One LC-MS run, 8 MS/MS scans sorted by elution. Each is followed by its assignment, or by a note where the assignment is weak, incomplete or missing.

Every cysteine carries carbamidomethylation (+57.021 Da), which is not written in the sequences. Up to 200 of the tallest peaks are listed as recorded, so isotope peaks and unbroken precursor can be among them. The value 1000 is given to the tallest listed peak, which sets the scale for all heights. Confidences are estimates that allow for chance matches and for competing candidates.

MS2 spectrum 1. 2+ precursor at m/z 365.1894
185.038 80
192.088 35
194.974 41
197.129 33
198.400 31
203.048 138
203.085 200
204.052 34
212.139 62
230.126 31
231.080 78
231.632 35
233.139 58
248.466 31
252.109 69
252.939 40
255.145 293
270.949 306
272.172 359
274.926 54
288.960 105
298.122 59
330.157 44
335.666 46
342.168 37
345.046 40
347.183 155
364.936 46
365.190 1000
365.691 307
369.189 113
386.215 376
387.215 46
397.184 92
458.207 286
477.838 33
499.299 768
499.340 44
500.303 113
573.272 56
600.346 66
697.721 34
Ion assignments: no ion series assigned
Candidates: not identified

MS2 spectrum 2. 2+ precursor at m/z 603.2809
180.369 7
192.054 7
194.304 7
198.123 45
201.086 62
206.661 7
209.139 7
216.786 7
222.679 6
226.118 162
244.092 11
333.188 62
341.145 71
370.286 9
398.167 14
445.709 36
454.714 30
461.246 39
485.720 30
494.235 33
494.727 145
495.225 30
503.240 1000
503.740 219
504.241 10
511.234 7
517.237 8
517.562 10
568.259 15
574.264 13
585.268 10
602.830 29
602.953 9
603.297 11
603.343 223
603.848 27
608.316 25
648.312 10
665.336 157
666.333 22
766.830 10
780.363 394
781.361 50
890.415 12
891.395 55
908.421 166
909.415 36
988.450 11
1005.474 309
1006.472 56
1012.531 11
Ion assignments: no ion series assigned
Candidates: none found

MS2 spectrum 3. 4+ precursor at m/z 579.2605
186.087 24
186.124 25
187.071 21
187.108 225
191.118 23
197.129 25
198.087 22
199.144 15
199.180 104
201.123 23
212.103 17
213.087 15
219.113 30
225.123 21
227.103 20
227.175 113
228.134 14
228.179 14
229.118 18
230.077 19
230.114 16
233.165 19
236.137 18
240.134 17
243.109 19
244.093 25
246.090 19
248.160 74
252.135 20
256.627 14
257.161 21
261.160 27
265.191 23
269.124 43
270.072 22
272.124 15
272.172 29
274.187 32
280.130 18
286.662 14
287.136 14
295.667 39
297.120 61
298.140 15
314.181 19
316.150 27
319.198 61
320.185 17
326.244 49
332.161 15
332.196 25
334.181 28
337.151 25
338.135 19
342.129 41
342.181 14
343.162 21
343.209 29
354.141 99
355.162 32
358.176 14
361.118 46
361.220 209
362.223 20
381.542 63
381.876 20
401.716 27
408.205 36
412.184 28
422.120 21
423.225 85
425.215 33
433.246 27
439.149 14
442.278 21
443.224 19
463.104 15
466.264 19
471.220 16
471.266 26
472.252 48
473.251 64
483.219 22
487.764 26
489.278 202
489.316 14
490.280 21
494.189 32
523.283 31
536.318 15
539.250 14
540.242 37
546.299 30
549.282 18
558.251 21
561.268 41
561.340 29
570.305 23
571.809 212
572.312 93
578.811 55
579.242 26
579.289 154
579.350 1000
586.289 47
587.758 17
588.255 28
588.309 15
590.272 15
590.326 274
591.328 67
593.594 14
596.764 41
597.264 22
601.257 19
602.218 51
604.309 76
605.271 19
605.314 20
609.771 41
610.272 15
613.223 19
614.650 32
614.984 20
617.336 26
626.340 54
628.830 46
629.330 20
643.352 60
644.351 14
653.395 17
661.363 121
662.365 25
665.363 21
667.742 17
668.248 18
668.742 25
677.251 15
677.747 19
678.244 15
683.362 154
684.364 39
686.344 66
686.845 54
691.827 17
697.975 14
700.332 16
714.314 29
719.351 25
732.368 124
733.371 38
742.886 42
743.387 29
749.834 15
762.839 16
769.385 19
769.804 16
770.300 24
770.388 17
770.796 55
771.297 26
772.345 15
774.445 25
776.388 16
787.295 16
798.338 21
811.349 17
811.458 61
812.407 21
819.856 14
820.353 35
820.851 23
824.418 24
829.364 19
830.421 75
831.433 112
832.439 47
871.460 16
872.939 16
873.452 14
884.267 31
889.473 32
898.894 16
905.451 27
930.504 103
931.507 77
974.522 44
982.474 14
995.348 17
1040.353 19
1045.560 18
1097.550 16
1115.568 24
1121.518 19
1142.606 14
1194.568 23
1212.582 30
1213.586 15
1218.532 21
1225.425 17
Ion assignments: no ion series assigned
Candidates: unassigned

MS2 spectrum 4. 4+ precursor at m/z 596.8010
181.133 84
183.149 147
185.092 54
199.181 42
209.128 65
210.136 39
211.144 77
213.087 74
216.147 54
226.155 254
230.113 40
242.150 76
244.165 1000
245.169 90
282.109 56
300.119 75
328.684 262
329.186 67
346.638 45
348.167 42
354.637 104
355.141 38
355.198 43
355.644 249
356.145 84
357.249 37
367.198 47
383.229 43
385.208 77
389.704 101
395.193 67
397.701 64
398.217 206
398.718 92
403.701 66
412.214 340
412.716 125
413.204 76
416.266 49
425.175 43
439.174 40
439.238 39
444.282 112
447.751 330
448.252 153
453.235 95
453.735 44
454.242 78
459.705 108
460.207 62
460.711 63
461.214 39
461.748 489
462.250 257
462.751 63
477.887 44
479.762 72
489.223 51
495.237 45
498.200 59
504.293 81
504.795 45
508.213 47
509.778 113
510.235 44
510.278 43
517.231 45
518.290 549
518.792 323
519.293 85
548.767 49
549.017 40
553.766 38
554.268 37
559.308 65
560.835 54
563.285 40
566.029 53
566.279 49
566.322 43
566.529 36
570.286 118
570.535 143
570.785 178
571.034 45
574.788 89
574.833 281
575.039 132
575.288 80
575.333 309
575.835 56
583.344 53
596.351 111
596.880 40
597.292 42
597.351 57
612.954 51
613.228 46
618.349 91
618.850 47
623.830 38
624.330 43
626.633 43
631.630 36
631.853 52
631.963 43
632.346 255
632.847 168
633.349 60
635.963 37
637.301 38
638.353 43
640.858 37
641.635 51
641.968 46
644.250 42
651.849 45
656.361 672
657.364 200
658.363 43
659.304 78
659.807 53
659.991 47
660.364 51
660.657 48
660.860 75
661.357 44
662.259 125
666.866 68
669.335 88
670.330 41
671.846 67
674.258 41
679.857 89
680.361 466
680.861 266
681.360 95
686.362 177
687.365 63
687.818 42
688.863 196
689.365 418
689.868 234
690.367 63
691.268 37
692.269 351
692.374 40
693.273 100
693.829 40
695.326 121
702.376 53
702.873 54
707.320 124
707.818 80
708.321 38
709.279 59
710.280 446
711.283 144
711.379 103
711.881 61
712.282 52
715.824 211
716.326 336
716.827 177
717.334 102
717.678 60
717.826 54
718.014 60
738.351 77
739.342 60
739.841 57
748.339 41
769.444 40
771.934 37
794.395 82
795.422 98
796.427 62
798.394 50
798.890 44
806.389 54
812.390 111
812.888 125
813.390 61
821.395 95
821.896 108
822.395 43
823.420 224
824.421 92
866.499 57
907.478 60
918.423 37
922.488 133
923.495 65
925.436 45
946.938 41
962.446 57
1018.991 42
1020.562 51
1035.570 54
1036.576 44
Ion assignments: no ion series assigned
Candidates: unknown

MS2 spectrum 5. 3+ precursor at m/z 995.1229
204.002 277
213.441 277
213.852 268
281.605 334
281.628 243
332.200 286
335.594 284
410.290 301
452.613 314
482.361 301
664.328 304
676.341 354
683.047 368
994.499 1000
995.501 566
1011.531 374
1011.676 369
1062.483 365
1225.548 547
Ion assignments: y7 = 676.34; y10 = 1062.48; y11 = 1225.55
Candidates: {"ASGIDPAAFKDDDLLNDYQEESAGSAQR": 0.60}

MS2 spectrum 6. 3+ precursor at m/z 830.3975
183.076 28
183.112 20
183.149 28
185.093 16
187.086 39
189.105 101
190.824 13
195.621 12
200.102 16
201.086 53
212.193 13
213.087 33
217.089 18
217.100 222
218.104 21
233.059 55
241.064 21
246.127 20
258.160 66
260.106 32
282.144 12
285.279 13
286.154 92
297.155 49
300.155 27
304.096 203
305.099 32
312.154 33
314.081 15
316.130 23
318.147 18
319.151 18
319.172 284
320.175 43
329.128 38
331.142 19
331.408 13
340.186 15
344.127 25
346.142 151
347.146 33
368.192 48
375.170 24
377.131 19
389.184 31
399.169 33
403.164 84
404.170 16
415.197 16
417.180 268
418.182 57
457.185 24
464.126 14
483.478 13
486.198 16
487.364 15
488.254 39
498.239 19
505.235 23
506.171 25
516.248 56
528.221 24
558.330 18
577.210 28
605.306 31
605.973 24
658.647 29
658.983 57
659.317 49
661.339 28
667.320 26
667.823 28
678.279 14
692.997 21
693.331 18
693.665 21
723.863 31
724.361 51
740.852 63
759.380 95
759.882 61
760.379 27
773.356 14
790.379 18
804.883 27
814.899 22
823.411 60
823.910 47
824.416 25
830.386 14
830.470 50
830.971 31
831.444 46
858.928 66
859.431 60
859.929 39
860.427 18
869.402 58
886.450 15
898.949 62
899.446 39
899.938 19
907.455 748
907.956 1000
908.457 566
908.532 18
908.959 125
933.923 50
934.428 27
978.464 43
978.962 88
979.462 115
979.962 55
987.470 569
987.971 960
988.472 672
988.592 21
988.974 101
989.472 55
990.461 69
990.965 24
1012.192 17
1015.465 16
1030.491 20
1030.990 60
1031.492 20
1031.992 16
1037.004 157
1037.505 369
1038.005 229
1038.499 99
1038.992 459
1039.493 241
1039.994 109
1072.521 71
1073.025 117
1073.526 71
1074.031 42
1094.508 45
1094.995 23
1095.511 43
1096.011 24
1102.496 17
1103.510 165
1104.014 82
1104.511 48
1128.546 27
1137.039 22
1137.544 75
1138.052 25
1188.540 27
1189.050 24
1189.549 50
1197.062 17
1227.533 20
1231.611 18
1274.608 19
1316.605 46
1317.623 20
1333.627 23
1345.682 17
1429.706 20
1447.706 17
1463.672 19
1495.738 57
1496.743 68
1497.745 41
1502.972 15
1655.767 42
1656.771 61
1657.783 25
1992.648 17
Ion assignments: no ion series assigned
Candidates: unassigned

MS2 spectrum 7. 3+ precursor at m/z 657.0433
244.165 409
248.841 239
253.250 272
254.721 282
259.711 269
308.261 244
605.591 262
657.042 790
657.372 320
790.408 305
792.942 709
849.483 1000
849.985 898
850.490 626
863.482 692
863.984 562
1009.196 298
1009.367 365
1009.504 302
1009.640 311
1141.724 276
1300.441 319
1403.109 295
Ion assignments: no ion series assigned
Candidates: unknown

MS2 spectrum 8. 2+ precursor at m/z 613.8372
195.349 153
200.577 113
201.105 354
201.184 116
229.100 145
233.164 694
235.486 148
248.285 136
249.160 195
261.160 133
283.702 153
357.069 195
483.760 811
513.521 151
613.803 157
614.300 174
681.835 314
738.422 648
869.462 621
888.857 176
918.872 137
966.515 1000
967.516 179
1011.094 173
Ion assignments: internal-PM-CO = 201.11; internal-PM = 229.10; a2 = 233.16; b2 = 261.16; y8(2+) = 483.76; y6 = 738.42; y7 = 869.46; y8 = 966.52; y8 isotope = 967.52
Candidates: {"FLPMMLSIFK": 0.85}
Mods: none
Monoisotopic mass: 1225.6603 Da
Precursor error: -0.4 ppm
Share of listed intensity explained: 65%
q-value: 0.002

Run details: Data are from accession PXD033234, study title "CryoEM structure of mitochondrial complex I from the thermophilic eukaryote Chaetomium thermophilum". Material from Thermochaetoides thermophila was analysed. Purified complex I reduced with TCEP, alkylated with IAA, digested on S-Trap, C18 desalted; nanoLC on 50 cm C18 column, 45 min gradient, Orbitrap Fusion Lumos data-dependent HCD. Conditions of this sample: material: purified mitochondrial complex I. Digestion: trypsin. Recorded with HCD fragmentation (instrument: Orbitrap Fusion Lumos).